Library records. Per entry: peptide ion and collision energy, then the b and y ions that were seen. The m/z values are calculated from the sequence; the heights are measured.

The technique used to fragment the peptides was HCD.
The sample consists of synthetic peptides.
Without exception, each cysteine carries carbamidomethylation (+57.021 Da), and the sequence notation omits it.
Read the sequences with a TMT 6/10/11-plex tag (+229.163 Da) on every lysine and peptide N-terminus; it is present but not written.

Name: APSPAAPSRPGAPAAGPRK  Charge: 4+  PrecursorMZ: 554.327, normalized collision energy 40
x: 301.21, height: 66, ion: b(1)+;
x: 315.22, height: 2, ion: y(3)++;
x: 343.73, height: 3, ion: y(4)++;
x: 376.28, height: 21, ion: y(1)+;
x: 379.25, height: 3, ion: y(5)++;
x: 384.23, height: 4, ion: y(10)+++;
x: 398.26, height: 2, ion: b(2)+;
x: 436.27, height: 1, ion: y(11)+++;
x: 463.29, height: 13, ion: y(7)++;
x: 485.29, height: 44, ion: b(3)+;
x: 497.63, height: 6, ion: y(13)+++;
x: 498.81, height: 4, ion: y(8)++;
x: 521.31, height: 4, ion: y(14)+++;
x: 527.32, height: 11, ion: y(9)++;
x: 532.81, height: 15, ion: b(9)++;
x: 544.99, height: 2, ion: y(15)+++;
x: 575.85, height: 96, ion: y(10)++;
x: 577.34, height: 33, ion: y(16)+++;
x: 606.35, height: 12, ion: y(17)+++;
x: 609.84, height: 2, ion: b(11)++;
x: 613.68, height: 2, ion: b(18)+++;
x: 638.70, height: 100, ion: y(18)+++;
x: 645.36, height: 26, ion: b(12)++;
x: 653.38, height: 36, ion: b(5)+;
x: 693.89, height: 3, ion: b(13)++;
x: 697.41, height: 5, ion: y(12)++;
x: 724.42, height: 32, ion: b(6)+;
x: 729.41, height: 15, ion: b(14)++;
x: 745.94, height: 8, ion: y(13)++;
x: 757.49, height: 1, ion: y(5)+;
x: 764.93, height: 7, ion: b(15)++;
x: 781.46, height: 4, ion: y(14)++;
x: 793.44, height: 12, ion: b(16)++;
x: 816.98, height: 4, ion: y(15)++;
x: 841.96, height: 1, ion: b(17)++;
x: 865.50, height: 22, ion: y(16)++;
x: 909.02, height: 13, ion: y(17)++;
x: 925.58, height: 9, ion: y(7)+;
x: 957.55, height: 7, ion: y(18)++;
x: 1053.64, height: 1, ion: y(9)+;
x: 1150.69, height: 8, ion: y(10)+

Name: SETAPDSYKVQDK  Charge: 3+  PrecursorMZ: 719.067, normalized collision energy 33
x: 317.20, height: 11, ion: b(1)+;
x: 376.28, height: 71, ion: y(1)+;
x: 446.24, height: 23, ion: b(2)+;
x: 491.30, height: 13, ion: y(2)+;
x: 538.35, height: 13, ion: y(5)++;
x: 547.29, height: 21, ion: b(3)+;
x: 618.33, height: 38, ion: b(4)+;
x: 619.36, height: 31, ion: y(3)+;
x: 619.88, height: 6, ion: y(6)++;
x: 663.40, height: 100, ion: y(7)++;
x: 718.43, height: 22, ion: y(4)+;
x: 768.92, height: 21, ion: b(10)++;
x: 769.43, height: 52, ion: y(9)++;
x: 804.95, height: 13, ion: y(10)++;
x: 830.41, height: 53, ion: b(6)+;
x: 832.95, height: 11, ion: b(11)++;
x: 855.48, height: 16, ion: y(11)++;
x: 890.46, height: 58, ion: b(12)++;
x: 917.44, height: 3, ion: b(7)+;
x: 920.00, height: 8, ion: y(12)++;
x: 1080.50, height: 3, ion: b(8)+;
x: 1537.86, height: 3, ion: y(9)+

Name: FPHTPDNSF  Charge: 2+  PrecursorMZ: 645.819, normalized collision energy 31
x: 166.09, height: 20, ion: y(1)+;
x: 253.12, height: 14, ion: y(2)+;
x: 356.70, height: 27, ion: b(4)++;
x: 367.16, height: 4, ion: y(3)+;
x: 377.24, height: 64, ion: b(1)+;
x: 405.23, height: 5, ion: b(5)++;
x: 462.74, height: 22, ion: b(6)++;
x: 474.29, height: 11, ion: b(2)+;
x: 519.76, height: 31, ion: b(7)++;
x: 563.28, height: 29, ion: b(8)++;
x: 579.24, height: 73, ion: y(5)+;
x: 611.35, height: 79, ion: b(3)+;
x: 680.29, height: 12, ion: y(6)+;
x: 712.40, height: 100, ion: b(4)+;
x: 914.40, height: 5, ion: y(8)+;
x: 924.48, height: 10, ion: b(6)+;
x: 1038.52, height: 6, ion: b(7)+

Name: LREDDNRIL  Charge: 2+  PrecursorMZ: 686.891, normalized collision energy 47
x: 132.10, height: 5, ion: y(1)+;
x: 245.19, height: 10, ion: y(2)+;
x: 343.25, height: 30, ion: b(1)+;
x: 372.22, height: 28, ion: b(4)++;
x: 401.29, height: 10, ion: y(3)+;
x: 429.73, height: 37, ion: b(5)++;
x: 486.75, height: 11, ion: b(6)++;
x: 499.36, height: 13, ion: b(2)+;
x: 515.33, height: 100, ion: y(4)+;
x: 564.80, height: 12, ion: b(7)++;
x: 621.34, height: 4, ion: b(8)++;
x: 628.40, height: 9, ion: b(3)+;
x: 630.36, height: 30, ion: y(5)+;
x: 743.42, height: 35, ion: b(4)+;
x: 745.38, height: 6, ion: y(6)+;
x: 858.45, height: 37, ion: b(5)+;
x: 874.43, height: 4, ion: y(7)+;
x: 972.49, height: 20, ion: b(6)+

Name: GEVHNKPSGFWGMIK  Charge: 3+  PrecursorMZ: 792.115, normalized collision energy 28
x: 376.28, height: 28, ion: y(1)+;
x: 416.23, height: 17, ion: b(2)+;
x: 489.36, height: 9, ion: y(2)+;
x: 515.30, height: 14, ion: b(3)+;
x: 562.33, height: 100, ion: b(6)++;
x: 610.86, height: 7, ion: b(7)++;
x: 626.34, height: 9, ion: y(9)++;
x: 652.36, height: 7, ion: b(4)+;
x: 654.38, height: 18, ion: b(8)++;
x: 677.42, height: 31, ion: y(4)+;
x: 682.89, height: 13, ion: b(9)++;
x: 756.42, height: 31, ion: b(10)++;
x: 766.40, height: 14, ion: b(5)+;
x: 804.97, height: 12, ion: y(10)++;
x: 849.46, height: 25, ion: b(11)++;
x: 861.99, height: 17, ion: y(11)++;
x: 863.50, height: 20, ion: y(5)+;
x: 930.52, height: 17, ion: y(12)++;
x: 943.49, height: 19, ion: b(13)++;
x: 980.06, height: 7, ion: y(13)++;
x: 1000.03, height: 12, ion: b(14)++;
x: 1067.59, height: 8, ion: y(7)+;
x: 1251.68, height: 39, ion: y(9)+

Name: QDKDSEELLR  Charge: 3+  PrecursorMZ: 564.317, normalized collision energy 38
x: 175.12, height: 100, ion: y(1)+;
x: 288.20, height: 8, ion: y(2)+;
x: 358.23, height: 13, ion: b(1)+;
x: 401.29, height: 22, ion: y(3)+;
x: 415.76, height: 5, ion: b(3)++;
x: 473.27, height: 81, ion: b(4)++;
x: 516.79, height: 8, ion: b(5)++;
x: 530.33, height: 15, ion: y(4)+;
x: 581.31, height: 32, ion: b(6)++;
x: 609.85, height: 24, ion: y(8)++;
x: 645.83, height: 71, ion: b(7)++;
x: 659.37, height: 3, ion: y(5)+;
x: 667.36, height: 7, ion: y(9)++;
x: 702.37, height: 26, ion: b(8)++;
x: 746.40, height: 26, ion: y(6)+;
x: 758.92, height: 19, ion: b(9)++;
x: 861.43, height: 2, ion: y(7)+

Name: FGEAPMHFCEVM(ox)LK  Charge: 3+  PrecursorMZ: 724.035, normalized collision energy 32
x: 376.28, height: 36, ion: y(1)+;
x: 377.24, height: 4, ion: b(1)+;
x: 434.26, height: 2, ion: b(2)+;
x: 489.36, height: 31, ion: y(2)+;
x: 500.25, height: 84, ion: b(7)++;
x: 563.30, height: 22, ion: b(3)+;
x: 573.78, height: 31, ion: b(8)++;
x: 586.31, height: 2, ion: y(7)++;
x: 634.34, height: 47, ion: b(4)+;
x: 636.40, height: 26, ion: y(3)+;
x: 653.80, height: 31, ion: b(9)++;
x: 654.84, height: 15, ion: y(8)++;
x: 718.32, height: 57, ion: b(10)++;
x: 731.39, height: 10, ion: b(5)+;
x: 735.46, height: 17, ion: y(4)+;
x: 767.85, height: 26, ion: b(11)++;
x: 804.40, height: 3, ion: y(11)++;
x: 841.37, height: 11, ion: b(12)++;
x: 862.43, height: 100, ion: b(6)+;
x: 864.51, height: 13, ion: y(5)+;
x: 897.43, height: 2, ion: y(13)++;
x: 897.91, height: 4, ion: b(13)++;
x: 999.49, height: 20, ion: b(7)+;
x: 1024.54, height: 23, ion: y(6)+;
x: 1146.56, height: 3, ion: b(8)+;
x: 1171.61, height: 14, ion: y(7)+;
x: 1435.63, height: 1, ion: b(10)+

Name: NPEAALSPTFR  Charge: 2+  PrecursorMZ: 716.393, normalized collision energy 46
x: 175.12, height: 68, ion: y(1)+;
x: 322.19, height: 15, ion: y(2)+;
x: 344.21, height: 100, ion: b(1)+;
x: 423.24, height: 3, ion: y(3)+;
x: 441.27, height: 8, ion: b(2)+;
x: 520.29, height: 23, ion: y(4)+;
x: 570.31, height: 48, ion: b(3)+;
x: 607.32, height: 13, ion: y(5)+;
x: 641.35, height: 59, ion: b(4)+;
x: 712.38, height: 52, ion: b(5)+;
x: 720.40, height: 6, ion: y(6)+;
x: 791.44, height: 8, ion: y(7)+;
x: 825.47, height: 10, ion: b(6)+;
x: 862.48, height: 17, ion: y(8)+;
x: 912.50, height: 4, ion: b(7)+;
x: 991.52, height: 4, ion: y(9)+;
x: 1088.57, height: 11, ion: y(10)+

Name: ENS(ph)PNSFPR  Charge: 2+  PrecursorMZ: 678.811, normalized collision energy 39
x: 175.12, height: 26, ion: y(1)+;
x: 272.17, height: 43, ion: y(2)+;
x: 359.21, height: 45, ion: b(1)+;
x: 419.24, height: 17, ion: y(3)+;
x: 473.26, height: 27, ion: b(2)+;
x: 506.27, height: 16, ion: y(4)+;
x: 620.32, height: 4, ion: y(5)+;
x: 640.25, height: 1, ion: b(3)+;
x: 717.37, height: 100, ion: y(6)+;
x: 851.35, height: 2, ion: b(5)+

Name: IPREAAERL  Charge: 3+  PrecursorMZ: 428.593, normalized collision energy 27
x: 132.10, height: 17, ion: y(1)+;
x: 288.20, height: 33, ion: y(2)+;
x: 298.71, height: 75, ion: b(3)++;
x: 343.25, height: 83, ion: b(1)+;
x: 363.23, height: 33, ion: b(4)++;
x: 398.75, height: 17, ion: b(5)++;
x: 417.25, height: 33, ion: y(3)+;
x: 434.27, height: 42, ion: b(6)++;
x: 471.26, height: 50, ion: y(8)++;
x: 488.28, height: 58, ion: y(4)+;
x: 498.79, height: 100, ion: b(7)++;
x: 559.32, height: 58, ion: y(5)+;
x: 688.36, height: 33, ion: y(6)+

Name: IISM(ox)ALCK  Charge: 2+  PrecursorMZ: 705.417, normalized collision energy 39
x: 343.25, height: 100, ion: b(1)+;
x: 376.28, height: 31, ion: y(1)+;
x: 456.34, height: 40, ion: b(2)+;
x: 536.31, height: 35, ion: y(2)+;
x: 543.37, height: 23, ion: b(3)+;
x: 649.39, height: 20, ion: y(3)+;
x: 690.41, height: 3, ion: b(4)+;
x: 720.43, height: 19, ion: y(4)+;
x: 761.44, height: 4, ion: b(5)+;
x: 874.53, height: 1, ion: b(6)+;
x: 954.49, height: 2, ion: y(6)+;
x: 1034.56, height: 1, ion: b(7)+;
x: 1067.58, height: 2, ion: y(7)+

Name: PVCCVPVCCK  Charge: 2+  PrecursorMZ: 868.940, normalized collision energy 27
x: 376.28, height: 15, ion: y(1)+;
x: 426.29, height: 35, ion: b(2)+;
x: 536.31, height: 14, ion: y(2)+;
x: 586.32, height: 16, ion: b(3)+;
x: 696.34, height: 20, ion: y(3)+;
x: 746.35, height: 30, ion: b(4)+;
x: 845.42, height: 69, ion: b(5)+;
x: 892.46, height: 100, ion: y(5)+;
x: 991.53, height: 9, ion: y(6)+;
x: 1041.54, height: 8, ion: b(7)+;
x: 1151.56, height: 6, ion: y(7)+;
x: 1201.57, height: 4, ion: b(8)+;
x: 1311.59, height: 12, ion: y(8)+

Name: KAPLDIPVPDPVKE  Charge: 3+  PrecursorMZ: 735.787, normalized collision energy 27
x: 329.74, height: 2, ion: b(2)++;
x: 351.22, height: 12, ion: y(4)++;
x: 408.74, height: 1, ion: y(5)++;
x: 434.80, height: 3, ion: b(4)++;
x: 457.26, height: 42, ion: y(6)++;
x: 492.32, height: 82, ion: b(5)++;
x: 505.32, height: 4, ion: y(2)+;
x: 548.86, height: 67, ion: b(6)++;
x: 555.32, height: 12, ion: y(8)++;
x: 587.43, height: 1, ion: b(1)+;
x: 597.39, height: 27, ion: b(7)++;
x: 604.39, height: 1, ion: y(3)+;
x: 611.87, height: 2, ion: y(9)++;
x: 646.92, height: 100, ion: b(8)++;
x: 658.47, height: 2, ion: b(2)+;
x: 701.44, height: 42, ion: y(4)+;
x: 752.96, height: 25, ion: b(10)++;
x: 816.47, height: 3, ion: y(5)+;
x: 913.52, height: 45, ion: y(6)+;
x: 983.63, height: 6, ion: b(5)+;
x: 1012.59, height: 3, ion: y(7)+;
x: 1096.71, height: 12, ion: b(6)+;
x: 1109.64, height: 15, ion: y(8)+;
x: 1222.72, height: 5, ion: y(9)+;
x: 1292.83, height: 7, ion: b(8)+